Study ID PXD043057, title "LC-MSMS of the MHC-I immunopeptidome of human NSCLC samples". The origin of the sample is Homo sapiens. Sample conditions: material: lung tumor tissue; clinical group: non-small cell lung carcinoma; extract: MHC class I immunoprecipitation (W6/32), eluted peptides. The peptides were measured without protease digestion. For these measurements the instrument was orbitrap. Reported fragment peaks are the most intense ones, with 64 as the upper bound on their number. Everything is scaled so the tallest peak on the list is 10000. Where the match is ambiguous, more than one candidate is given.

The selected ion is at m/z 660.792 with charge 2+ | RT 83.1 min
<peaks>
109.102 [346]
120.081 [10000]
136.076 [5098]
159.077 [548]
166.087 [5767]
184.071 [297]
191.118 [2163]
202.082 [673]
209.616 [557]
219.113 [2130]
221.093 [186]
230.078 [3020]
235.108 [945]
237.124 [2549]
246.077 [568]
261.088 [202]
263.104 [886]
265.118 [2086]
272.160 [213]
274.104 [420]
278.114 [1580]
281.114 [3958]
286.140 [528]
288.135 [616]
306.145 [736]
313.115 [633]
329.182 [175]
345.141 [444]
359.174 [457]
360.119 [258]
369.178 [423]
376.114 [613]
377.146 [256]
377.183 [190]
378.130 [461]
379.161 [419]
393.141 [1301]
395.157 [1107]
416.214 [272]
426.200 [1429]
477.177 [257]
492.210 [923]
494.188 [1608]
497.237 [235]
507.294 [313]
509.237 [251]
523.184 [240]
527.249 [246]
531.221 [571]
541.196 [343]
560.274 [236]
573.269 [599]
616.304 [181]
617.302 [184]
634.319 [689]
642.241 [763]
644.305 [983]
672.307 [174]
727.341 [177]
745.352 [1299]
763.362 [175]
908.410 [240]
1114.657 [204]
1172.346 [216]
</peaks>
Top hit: FASADGLTYNDF (confident)
Calculated mass: 1319.5670 Da | Intensity explained: 83% | Bond coverage: 8 of 11 | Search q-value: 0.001 | Source protein: Inosine-5'-monophosphate dehydrogenase 1 (IMPDH1, P20839) | Species: Homo sapiens | Neutral mass: 1319.569 Da | Order taken from the database: F1-A2, G6-T8
Labelled peaks:
<peaks>
109.102 [346] <?>
120.081 [10000] <F immonium>
136.076 [5098] <Y immonium>
159.077 [548] <int(AS)>
166.087 [5767] <y1>
184.071 [297] <?>
191.118 [2163] <a2>
202.082 [673] <int(ND-CO)>
209.616 [557] <?>
219.113 [2130] <b2>
221.093 [186] <?>
230.078 [3020] <int(ND)>
235.108 [945] <?>
237.124 [2549] <int(TY-CO)>
246.077 [568] <?>
261.088 [202] <?>
263.104 [886] <y2-H2O>
265.118 [2086] <int(TY)>
272.160 [213] <int(GLT)>
274.104 [420] <int(SAD)>
278.114 [1580] <int(YN)>
281.114 [3958] <y2>
286.140 [528] <int(DGL)>
288.135 [616] <b3-H2O>
306.145 [736] <b3>
313.115 [633] <?>
329.182 [175] <?>
345.141 [444] <int(ASAD)>
359.174 [457] <b4-H2O>
360.119 [258] <?>
369.178 [423] <?>
376.114 [613] <?>
377.146 [256] <y3-H2O>
377.183 [190] <b4>
378.130 [461] <y3-NH3>
379.161 [419] <int(TYN)>
393.141 [1301] <int(YND)>
395.157 [1107] <y3>
416.214 [272] <?>
426.200 [1429] <?>
477.177 [257] <?>
492.210 [923] <b5>
494.188 [1608] <int(TYND)>
497.237 [235] <?>
507.294 [313] <?>
509.237 [251] <?>
523.184 [240] <?>
527.249 [246] <?>
531.221 [571] <b6-H2O>
541.196 [343] <y4-NH3>
560.274 [236] <?>
573.269 [599] <?>
616.304 [181] <?>
617.302 [184] <?>
634.319 [689] <?>
642.241 [763] <y5-NH3>
644.305 [983] <b7-H2O>
672.307 [174] <?>
727.341 [177] <?>
745.352 [1299] <b8-H2O>
763.362 [175] <b8>
908.410 [240] <b9-H2O>
1114.657 [204] <?>
1172.346 [216] <?>
</peaks>